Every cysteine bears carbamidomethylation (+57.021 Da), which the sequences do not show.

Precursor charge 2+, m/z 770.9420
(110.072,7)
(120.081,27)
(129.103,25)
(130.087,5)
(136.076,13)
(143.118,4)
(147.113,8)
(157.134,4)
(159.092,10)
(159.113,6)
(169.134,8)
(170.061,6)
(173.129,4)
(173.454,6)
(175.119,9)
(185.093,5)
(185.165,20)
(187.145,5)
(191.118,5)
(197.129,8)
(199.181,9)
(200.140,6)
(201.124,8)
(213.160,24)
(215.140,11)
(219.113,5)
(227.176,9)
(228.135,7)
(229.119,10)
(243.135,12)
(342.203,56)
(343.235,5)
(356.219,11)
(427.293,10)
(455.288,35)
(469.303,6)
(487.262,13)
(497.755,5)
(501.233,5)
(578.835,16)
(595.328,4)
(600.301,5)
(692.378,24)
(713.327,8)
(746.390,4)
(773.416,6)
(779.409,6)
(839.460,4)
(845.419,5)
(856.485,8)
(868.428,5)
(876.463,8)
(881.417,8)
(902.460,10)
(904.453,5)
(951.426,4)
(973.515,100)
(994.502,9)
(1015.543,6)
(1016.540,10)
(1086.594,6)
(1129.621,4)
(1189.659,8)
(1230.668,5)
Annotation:
973.52 y9
342.20 b3
455.29 b4
120.08 immonium F
129.10 y1-H2O
213.16 b2
692.38 y6
185.17 a2
487.26 y9²⁺
243.14 EL internal
356.22 ELL internal
215.14 EL-CO internal
229.12 VE internal
427.29 a4
227.18 LL internal
199.18 LL-CO internal
876.46 y8
201.12 VE-CO internal
147.11 y1
1086.59 y10
779.41 y7
185.09 PS internal
130.09 y1-NH3
595.33 y5
Candidate: IVELLPPSPPFFGK, 99%
Theoretical neutral mass: 1539.8701 Da | Mass error: -0.4 ppm | Matched intensity: 63% | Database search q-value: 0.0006 | Measured neutral mass: 1539.869 Da | Order not fixed by the main ion series: I1-V2, P10-G13

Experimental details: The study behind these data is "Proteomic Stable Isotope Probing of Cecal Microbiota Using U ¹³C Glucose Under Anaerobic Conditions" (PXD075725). Sample details: organism: mouse cecal microbiota; treatment: 100% U-13C glucose labelling; medium: deoxygenated M9 medium with 0.3 g/L sodium thioglycolate; setting: anaerobic incubation. Proteolysis was carried out with trypsin. Instrument used: Orbitrap Fusion Lumos. Fragmentation used: HCD.